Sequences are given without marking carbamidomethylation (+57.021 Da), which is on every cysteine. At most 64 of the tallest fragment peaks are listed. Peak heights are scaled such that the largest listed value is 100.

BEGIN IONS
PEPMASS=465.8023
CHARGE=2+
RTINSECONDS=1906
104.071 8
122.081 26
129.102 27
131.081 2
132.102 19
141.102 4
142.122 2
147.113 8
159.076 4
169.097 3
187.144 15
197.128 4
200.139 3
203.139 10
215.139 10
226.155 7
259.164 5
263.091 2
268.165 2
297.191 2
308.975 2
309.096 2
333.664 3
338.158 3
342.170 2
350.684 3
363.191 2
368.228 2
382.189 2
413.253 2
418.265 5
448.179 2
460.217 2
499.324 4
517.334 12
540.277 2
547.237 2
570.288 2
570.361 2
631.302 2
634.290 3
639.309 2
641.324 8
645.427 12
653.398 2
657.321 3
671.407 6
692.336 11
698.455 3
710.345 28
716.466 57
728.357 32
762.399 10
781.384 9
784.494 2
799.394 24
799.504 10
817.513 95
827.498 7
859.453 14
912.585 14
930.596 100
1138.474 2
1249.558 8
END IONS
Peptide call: ITAKVGTLK - 99%
PTMs: none | Source protein: Mis18-binding protein 1 (MIS18BP1, Q6P0N0) | Species: Homo sapiens
Assignments:
- 930.596: precursor
- 817.513: y8
- 716.466: y7
- 129.102: y1-18
- 187.144: a2
- 517.334: y5
- 645.427: y6
- 215.139: b2
- 799.504: y8-18
- 147.113: y1
- 671.407: b7
- 418.265: y4
- 197.128: b2-18
- 499.324: y5-18
- 698.455: y7-18
- 570.361: b6
- 784.494: b8
- 268.165: b3-18
- 653.398: b7-18

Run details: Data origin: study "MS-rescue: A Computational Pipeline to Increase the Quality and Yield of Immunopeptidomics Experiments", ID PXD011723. Species of origin: Homo sapiens. No digest: the peptides were measured without adding a protease. Source instrument: Orbitrap Fusion Lumos.